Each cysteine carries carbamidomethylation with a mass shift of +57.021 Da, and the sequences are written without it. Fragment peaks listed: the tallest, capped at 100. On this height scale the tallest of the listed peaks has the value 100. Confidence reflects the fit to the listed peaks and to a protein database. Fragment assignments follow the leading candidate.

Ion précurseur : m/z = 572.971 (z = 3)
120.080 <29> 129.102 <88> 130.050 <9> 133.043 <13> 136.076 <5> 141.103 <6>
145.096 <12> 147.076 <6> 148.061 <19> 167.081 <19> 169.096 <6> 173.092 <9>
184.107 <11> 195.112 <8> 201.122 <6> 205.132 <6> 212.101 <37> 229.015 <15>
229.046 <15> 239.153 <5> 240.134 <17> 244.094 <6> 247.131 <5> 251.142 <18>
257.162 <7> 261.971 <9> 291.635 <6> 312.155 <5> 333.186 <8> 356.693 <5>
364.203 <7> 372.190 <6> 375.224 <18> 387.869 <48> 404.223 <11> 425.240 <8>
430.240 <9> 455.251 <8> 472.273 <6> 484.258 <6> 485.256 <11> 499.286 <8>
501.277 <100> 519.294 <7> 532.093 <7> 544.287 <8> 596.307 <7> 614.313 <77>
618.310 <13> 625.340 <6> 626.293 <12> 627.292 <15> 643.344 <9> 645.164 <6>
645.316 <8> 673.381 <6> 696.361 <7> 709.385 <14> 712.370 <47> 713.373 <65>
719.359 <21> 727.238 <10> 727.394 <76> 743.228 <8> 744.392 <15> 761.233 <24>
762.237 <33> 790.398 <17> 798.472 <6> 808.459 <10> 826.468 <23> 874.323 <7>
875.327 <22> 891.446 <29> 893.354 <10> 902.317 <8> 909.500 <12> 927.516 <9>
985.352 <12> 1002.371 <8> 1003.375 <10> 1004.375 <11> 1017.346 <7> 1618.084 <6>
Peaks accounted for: 148.06 [y1], 247.13 [y2], 375.22 [y3], 618.31 [y5], 719.36 [y6], 790.40 [y7], 891.45 [y8], 499.29 [b5], 614.31 [b6], 727.39 [b7], 364.20 [b7^2], 826.47 [b8], 927.52 [b9], 130.05 [y1-H2O], 596.31 [b6-H2O], 709.39 [b7-H2O], 808.46 [b8-H2O], 909.50 [b9-H2O], 455.25 [b9-H2O^2], 798.47 [a8], 312.16 [int(PVD)], 372.19 [int(DQK)], 425.24 [int(PVDL)]
Top candidate: KSSPVDLVTATDQKVE
Certainty: 99%
Mods: none | Explained intensity: 30% | Bond coverage: 10 of 15 | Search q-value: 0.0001 | Taxon: Homo sapiens | Observed mass: 1715.891 Da | Order not shown by the fragments: K1-V5, D12-Q13

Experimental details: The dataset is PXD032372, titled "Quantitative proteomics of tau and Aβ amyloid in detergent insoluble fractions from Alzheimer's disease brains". The specimen is from Homo sapiens. The sample: material: frontal cortex; clinical group: Alzheimer's disease. Protease used: Lys-N. Spectra were acquired by HCD fragmentation; the instrument was Orbitrap Eclipse.